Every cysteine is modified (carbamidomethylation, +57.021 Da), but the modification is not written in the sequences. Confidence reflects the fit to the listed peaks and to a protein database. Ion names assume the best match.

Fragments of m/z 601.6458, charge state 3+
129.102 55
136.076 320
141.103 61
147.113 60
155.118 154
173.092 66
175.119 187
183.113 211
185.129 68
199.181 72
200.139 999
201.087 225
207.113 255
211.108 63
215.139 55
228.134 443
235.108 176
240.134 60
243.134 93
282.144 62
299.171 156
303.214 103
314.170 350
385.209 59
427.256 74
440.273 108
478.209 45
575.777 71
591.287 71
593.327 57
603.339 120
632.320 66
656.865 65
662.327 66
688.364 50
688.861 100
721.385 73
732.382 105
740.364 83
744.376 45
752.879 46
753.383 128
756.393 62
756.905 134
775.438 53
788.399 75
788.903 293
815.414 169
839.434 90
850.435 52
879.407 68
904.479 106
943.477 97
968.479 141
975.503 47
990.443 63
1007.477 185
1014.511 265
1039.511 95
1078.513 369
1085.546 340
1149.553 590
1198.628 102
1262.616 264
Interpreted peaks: 136.076 [imm. Y]; 173.092 [internal AE-CO]; 175.119 [y(1)]; 185.129 [internal LA]; 200.139 [a(2)]; 201.087 [internal AE]; 211.108 [b(2)-NH3]; 215.139 [internal EL-CO]; 228.134 [b(2)]; 243.134 [internal EL]; 282.144 [b(3)-NH3]; 299.171 [b(3)]; 303.214 [y(2)]; 314.170 [internal LAE]; 427.256 [internal LAEL]; 440.273 [y(3)]; 603.339 [y(4)]; 688.364 [y(11)^2]; 732.382 [y(5)]; 744.376 [y(12)-NH3^2]; 752.879 [y(12)^2]; 788.399 [y(13)^2]; 815.414 [y(6)-CH4SO]; 879.407 [y(6)]; 943.477 [y(7)-CH4SO]; 990.443 [y(7)-NH3]; 1007.477 [y(7)]; 1014.511 [y(8)-CH4SO]; 1078.513 [y(8)]; 1085.546 [y(9)-CH4SO]; 1149.553 [y(9)]; 1198.628 [y(10)-CH4SO]; 1262.616 [y(10)]
Candidate sequences:
* NLAELIAAQM[Oxidation]EYHKR (99%)
PTMs: oxidation on M10; Chemical formula: C78H127N23O24S; Calculated monoisotopic mass: 1801.9145 Da; Error: +0.6 ppm; Share of listed intensity explained: 67%; Cleavages seen: 13 of 14; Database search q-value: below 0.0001; Protein match: BAR domain-containing protein (SMACR_12585, A0A8S9A0N5); Neutral mass: 1801.916 Da

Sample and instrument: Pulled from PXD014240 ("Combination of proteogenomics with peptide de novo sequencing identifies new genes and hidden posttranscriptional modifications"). The sample material stems from Sordaria macrospora. Conditions of this sample: strain: R19027 (wild type); genotype: wild type; genome: PRJNA391581; material: mycelium; time: 7 days; medium: BMM liquid medium; method: trypsin digestion, pH 8. Digestion of the proteins employed trypsin.